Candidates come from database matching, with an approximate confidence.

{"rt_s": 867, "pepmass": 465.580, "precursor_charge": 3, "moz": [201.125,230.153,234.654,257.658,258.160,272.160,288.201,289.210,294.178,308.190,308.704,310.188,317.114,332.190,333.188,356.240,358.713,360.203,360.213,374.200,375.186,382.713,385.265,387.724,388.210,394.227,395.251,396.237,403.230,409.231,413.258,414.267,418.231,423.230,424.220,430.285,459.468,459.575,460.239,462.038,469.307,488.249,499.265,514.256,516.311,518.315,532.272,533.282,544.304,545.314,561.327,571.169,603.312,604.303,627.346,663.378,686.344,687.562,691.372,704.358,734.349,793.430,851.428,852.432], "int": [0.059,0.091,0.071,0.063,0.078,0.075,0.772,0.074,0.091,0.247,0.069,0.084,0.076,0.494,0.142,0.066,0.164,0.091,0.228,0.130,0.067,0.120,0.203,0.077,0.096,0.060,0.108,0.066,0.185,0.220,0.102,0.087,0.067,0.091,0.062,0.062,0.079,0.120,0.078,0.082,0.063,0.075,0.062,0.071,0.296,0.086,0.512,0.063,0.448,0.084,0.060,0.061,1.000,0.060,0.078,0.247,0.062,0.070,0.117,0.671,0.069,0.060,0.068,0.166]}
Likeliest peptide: RAKGMFTAEDLR
ID confidence: 99%
Chemical formula: C59H99N19O18S; Monoisotopic mass: 1393.7136 Da; Share of listed intensity explained: 53%; Backbone bonds with an ion: 8 of 11; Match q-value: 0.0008; Protein match: V-type proton ATPase subunit F (Atp6v1f, Q9D1K2); Organism: Mus musculus; Stretches of unproven order: R1-K3, L11-R12
Peak assignments: 288.201 = y2+ +LR; 403.230 = y3+ +D; 532.272 = y4+ +E; 603.312 = y5+ +A; 704.358 = y6+ +T; 851.428 = y7+ +F; 356.240 = b3+ +RAK; 413.258 = b4+ +G; 544.304 = b5+ +M; 691.372 = b6+ +F; 514.256 = y4-H2O+; 686.344 = y6-H2O+; 395.251 = b4-H2O+; 396.237 = b4-NH3+; 423.230 = b8-H2O++; 385.265 = a4+; 516.311 = a5+; 663.378 = a6+; 459.575 = prec-H2O+++

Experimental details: Sample species: Mus musculus. Endogenous peptide extraction from mouse plasma (6 µL equivalent) and organs (400 µg equivalent); timsTOF HT LC-MS with DDA and DIA acquisition; some liver DDA runs compare precursor charge ranges 1-5 and 2-5. Experimental condition: material: cerebellum; extract: endogenous peptide extract. Sample preparation did not include digestion with a protease. These spectra were measured on timsTOF HT.